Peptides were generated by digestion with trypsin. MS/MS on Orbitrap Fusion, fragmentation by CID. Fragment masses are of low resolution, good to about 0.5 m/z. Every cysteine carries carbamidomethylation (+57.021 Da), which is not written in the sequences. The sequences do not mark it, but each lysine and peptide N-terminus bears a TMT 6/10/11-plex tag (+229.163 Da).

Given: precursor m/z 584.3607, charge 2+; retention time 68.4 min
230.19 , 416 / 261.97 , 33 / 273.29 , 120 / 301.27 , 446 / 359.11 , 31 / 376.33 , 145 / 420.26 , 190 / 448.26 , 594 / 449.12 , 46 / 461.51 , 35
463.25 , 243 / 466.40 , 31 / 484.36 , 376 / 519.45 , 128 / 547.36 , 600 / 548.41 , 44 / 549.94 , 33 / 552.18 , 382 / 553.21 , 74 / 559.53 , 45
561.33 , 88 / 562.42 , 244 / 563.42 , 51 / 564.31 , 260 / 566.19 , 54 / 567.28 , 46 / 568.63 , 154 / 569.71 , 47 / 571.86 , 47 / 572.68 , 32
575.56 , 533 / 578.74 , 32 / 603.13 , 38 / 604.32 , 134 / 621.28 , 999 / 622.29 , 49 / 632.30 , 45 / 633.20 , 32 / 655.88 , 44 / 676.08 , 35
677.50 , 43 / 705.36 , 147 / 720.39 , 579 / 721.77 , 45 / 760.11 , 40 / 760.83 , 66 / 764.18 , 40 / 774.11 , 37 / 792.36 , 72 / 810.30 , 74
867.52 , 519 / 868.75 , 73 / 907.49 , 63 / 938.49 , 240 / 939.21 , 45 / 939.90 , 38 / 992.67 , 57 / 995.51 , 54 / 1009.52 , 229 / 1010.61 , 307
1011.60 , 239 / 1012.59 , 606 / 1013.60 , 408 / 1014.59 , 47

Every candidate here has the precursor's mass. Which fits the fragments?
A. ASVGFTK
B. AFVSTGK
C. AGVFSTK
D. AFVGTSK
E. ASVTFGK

Option: D; peptide: AFVGTSK.

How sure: 0.99
Fragment annotation: a_1 at 273.29 | b_1 at 301.27 | y_1-NH3 at 359.11 | y_1 at 376.33 | a_2 at 420.26 | b_2 at 448.26 | b_2 isotope at 449.12 | y_2 at 463.25 | a_3 at 519.45 | b_3 at 547.36 | b_3 isotope at 548.41 | y_3 at 564.31 | precursor-H2O 2+ at 575.56 | b_4 at 604.32 | y_4 at 621.28 | y_4 isotope at 622.29 | b_5 at 705.36 | y_5 at 720.39 | b_6 at 792.36 | y_6 at 867.52